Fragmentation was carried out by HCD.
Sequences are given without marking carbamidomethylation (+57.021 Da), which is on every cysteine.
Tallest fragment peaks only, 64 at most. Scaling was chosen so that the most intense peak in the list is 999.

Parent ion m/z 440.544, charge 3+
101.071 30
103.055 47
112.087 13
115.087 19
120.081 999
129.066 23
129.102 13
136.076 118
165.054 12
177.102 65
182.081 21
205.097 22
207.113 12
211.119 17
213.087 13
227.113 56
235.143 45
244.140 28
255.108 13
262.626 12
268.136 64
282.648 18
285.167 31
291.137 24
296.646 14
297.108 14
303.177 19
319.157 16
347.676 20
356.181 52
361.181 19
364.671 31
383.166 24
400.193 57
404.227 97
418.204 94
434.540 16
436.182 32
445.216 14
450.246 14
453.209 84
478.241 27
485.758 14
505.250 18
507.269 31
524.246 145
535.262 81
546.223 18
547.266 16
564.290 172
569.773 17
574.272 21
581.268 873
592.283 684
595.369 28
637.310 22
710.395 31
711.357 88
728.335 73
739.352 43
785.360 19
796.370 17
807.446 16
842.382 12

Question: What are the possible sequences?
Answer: SRFSGGFGARDY, probability 99%

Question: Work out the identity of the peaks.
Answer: GA-CO internal = 101.071, Imm-R-NH3 = 112.087, Imm-F = 120.081, GA internal = 129.066, Imm-Y = 136.076, GF-CO internal = 177.102, y1 = 182.081, GF internal = 205.097, b2-NH3 = 227.113, b2 = 244.140, y4++ = 262.626, b5++ = 268.136, GAR internal = 285.167, y5++ = 291.137, b6++ = 296.646, y2 = 297.108, y6++ = 364.671, GARD internal = 400.193, precursor-H2O+++ = 434.540, y3-NH3 = 436.182, a4 = 450.246, y3 = 453.209, b4 = 478.241, a5 = 507.269, y4 = 524.246, b5 = 535.262, a6 = 564.290, b11++ = 569.773, b6-H2O = 574.272, y5 = 581.268, b6 = 592.283, a7 = 711.357, y6 = 728.335, b7 = 739.352, y7 = 785.360, b8 = 796.370, y8 = 842.382

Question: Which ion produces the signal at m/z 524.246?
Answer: The ion y4 gives the peak at m/z 524.246; it corresponds to the last 4 residues (ARDY), charge 1+.

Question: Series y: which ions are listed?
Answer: y1, y2, y3, y4, y5, y6, y7 and y8.

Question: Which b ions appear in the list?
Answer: b2, b4, b5, b6, b7, b8 and b11.

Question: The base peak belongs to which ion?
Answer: The peak at m/z 120.081 is the ion Imm-F, which here means the immonium ion of phenylalanine.